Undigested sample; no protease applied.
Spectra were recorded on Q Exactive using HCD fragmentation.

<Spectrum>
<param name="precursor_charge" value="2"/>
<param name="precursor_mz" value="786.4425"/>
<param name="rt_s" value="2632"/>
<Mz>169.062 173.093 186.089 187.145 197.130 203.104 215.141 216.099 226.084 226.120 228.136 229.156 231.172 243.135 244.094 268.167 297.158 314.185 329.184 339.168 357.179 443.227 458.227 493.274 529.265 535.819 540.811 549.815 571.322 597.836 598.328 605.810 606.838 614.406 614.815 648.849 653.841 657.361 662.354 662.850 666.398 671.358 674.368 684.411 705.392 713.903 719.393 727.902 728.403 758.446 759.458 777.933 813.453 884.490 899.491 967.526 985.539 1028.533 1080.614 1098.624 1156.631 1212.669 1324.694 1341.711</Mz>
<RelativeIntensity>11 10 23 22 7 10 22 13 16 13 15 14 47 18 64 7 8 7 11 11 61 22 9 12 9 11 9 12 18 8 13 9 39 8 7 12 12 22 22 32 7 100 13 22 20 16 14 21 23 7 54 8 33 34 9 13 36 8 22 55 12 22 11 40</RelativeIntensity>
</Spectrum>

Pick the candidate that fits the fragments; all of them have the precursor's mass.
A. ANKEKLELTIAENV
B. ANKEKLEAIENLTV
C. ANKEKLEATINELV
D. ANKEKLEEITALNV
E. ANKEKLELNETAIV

C, sequence ANKEKLEATINELV. The matched b and y ions number 7 for A, 8 for B, 17 for C, 8 for D and 10 for E.

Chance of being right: 99%
Peak assignments:
| m/z | ion |
|---|---|
| 231.17 | y2+ |
| 186.09 | b2+ |
| 314.19 | b3+ |
| 443.23 | b4+ |
| 571.32 | b5+ |
| 684.41 | b6+ |
| 813.45 | b7+ |
| 884.49 | b8+ |
| 985.54 | b9+ |
| 493.27 | b9++ |
| 1098.62 | b10+ |
| 549.82 | b10++ |
| 1212.67 | b11+ |
| 606.84 | b11++ |
| 1341.71 | b12+ |
| 671.36 | b12++ |
| 727.90 | b13++ |
| 169.06 | b2-NH3+ |
| 297.16 | b3-NH3+ |
| 666.40 | b6-H2O+ |
| 967.53 | b9-H2O+ |
| 1080.61 | b10-H2O+ |
| 540.81 | b10-H2O++ |
| 597.84 | b11-H2O++ |
| 598.33 | b11-NH3++ |
| 1324.69 | b12-NH3+ |
| 662.35 | b12-H2O++ |
| 662.85 | b12-NH3++ |
| 719.39 | b13-NH3++ |
| 777.93 | p-NH3++ |
| 173.09 | internal AT |
| 187.15 | internal TI-CO |
| 197.13 | internal TI-H2O |
| 215.14 | internal TI |
| 216.10 | internal NE-CO |
| 226.08 | internal NE-H2O |
| 228.14 | internal IN |
| 243.14 | internal LE |
| 244.09 | internal NE |
| 329.18 | internal TIN |
| 339.17 | internal INE-H2O |
| 357.18 | internal INE |
| 458.23 | internal TINE |
| 728.40 | b13++ 13C |